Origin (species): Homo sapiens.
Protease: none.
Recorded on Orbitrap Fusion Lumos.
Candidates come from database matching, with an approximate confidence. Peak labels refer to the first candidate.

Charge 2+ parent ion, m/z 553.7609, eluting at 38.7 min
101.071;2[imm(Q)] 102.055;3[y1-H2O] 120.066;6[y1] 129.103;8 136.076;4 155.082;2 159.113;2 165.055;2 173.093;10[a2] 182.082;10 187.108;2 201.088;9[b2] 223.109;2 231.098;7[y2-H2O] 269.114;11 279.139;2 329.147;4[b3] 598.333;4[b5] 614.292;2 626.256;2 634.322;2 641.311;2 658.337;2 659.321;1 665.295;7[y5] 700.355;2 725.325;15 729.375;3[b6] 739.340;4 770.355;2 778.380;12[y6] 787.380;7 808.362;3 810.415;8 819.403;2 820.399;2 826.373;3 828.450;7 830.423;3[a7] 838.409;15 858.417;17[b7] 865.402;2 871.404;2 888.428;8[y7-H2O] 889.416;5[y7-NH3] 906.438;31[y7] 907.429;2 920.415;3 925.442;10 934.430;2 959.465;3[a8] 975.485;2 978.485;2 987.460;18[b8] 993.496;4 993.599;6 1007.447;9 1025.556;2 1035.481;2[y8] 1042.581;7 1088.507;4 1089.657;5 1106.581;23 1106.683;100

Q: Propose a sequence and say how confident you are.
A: AEQLRMEET (prob. 0.99)
Probable co-eluting peptide: KLDEDVKM[+15.9949]I/2 at m/z 553.79, with 279.139 [y2], 700.355 [b6], 828.450 [b7], 865.402 [y7], 975.485 [b8], 978.485 [y8]